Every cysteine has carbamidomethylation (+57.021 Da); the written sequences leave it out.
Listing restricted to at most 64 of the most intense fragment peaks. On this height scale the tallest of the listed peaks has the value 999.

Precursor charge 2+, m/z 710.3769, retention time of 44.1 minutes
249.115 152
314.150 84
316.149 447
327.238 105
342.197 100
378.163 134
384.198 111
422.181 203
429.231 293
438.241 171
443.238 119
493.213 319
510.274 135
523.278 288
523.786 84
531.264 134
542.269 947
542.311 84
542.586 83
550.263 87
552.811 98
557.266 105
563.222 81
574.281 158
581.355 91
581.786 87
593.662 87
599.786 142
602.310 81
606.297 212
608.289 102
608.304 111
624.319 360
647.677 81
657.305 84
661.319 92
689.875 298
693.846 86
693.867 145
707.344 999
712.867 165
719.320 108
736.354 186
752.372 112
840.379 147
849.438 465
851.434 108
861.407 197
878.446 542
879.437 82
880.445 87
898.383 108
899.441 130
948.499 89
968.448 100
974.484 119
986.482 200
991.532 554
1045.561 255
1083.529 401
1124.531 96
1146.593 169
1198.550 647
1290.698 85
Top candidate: SEVLLK[Carbamyl]TLASCR
Estimated confidence: 0.90
Lower-ranked matches: n/a
Cleavages seen: 7 of 11 | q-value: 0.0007 | Stretches of unproven order: S1-V3, S10-R12
What each peak is:
316.149	b3
342.197	internal EVL
422.181	y3
429.231	b4
493.213	y4
542.311	b5
552.811	y9^2+
606.297	y5
707.344	y6
861.407	y7-NH3
878.446	y7
974.484	y8-NH3
991.532	y8

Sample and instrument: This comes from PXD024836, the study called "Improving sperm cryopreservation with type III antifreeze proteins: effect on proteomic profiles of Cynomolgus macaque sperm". Sample conditions: organism: Macaca fascicularis; material: sperm. Peptides were produced with trypsin as the protease. These spectra were measured on timsTOF Pro.